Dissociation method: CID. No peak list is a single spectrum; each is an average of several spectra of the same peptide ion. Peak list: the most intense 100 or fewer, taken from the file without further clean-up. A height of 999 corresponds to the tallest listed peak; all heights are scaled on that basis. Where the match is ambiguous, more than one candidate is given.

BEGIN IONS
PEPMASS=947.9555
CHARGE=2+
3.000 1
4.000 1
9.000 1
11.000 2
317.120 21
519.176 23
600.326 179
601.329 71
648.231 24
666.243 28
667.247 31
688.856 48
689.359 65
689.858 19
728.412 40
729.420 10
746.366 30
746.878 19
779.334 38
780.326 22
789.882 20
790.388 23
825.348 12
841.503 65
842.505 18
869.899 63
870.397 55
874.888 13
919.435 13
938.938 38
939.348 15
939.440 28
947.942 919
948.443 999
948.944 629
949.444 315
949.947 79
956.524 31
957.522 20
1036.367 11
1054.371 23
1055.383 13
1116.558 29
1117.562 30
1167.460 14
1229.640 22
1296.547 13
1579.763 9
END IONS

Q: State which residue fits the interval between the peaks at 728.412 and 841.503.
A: The gap amounts to 113.091; the matching residue is leucine or isoleucine (L/I) at residue mass 113.084.

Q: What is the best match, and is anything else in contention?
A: GVC[+57.0215]SN[+0.9840]FLC[+57.0215]DLKPGAEVK, probability 0.99

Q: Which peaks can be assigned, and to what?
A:
p 2+ isotope: 948.443
p 2+: 947.942
p 2+ 2nd isotope: 948.944
p 2+ 3rd isotope: 949.444
y(6): 600.326
y(6) isotope: 601.329
y(8): 841.503
y(12) 2+ isotope: 689.359
y(15) 2+: 869.899
y(15) 2+ isotope: 870.397
y(12) 2+: 688.856
y(7): 728.412
b(7): 779.334
p-H2O 2+: 938.938
y(9): 956.524
y(10) isotope: 1117.562
y(13) 2+: 746.366
y(10): 1116.558
p-H2O 2+ isotope: 939.440
b(6): 666.243
b(6)-H2O: 648.231
b(5): 519.176
b(9): 1054.371
y(14) 2+ isotope: 790.388
y(11): 1229.640
b(7) isotope: 780.326
b(3): 317.120
y(14) 2+: 789.882
y(9) isotope: 957.522
y(13) 2+ isotope: 746.878
y(12) 2+ 2nd isotope: 689.858
y(8) isotope: 842.505
b(8): 939.348
b(10): 1167.460
y(16) 2+: 919.435
b(9) isotope: 1055.383
b(16) 2+: 874.888
b(15) 2+: 825.348
b(9)-H2O: 1036.367
y(7) isotope: 729.420

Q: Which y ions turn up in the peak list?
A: y6, y7, y8, y9, y10, y11, y12, y13, y14, y15 and y16.

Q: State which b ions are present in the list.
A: b3, b5, b6, b7, b8, b9, b10, b15 and b16.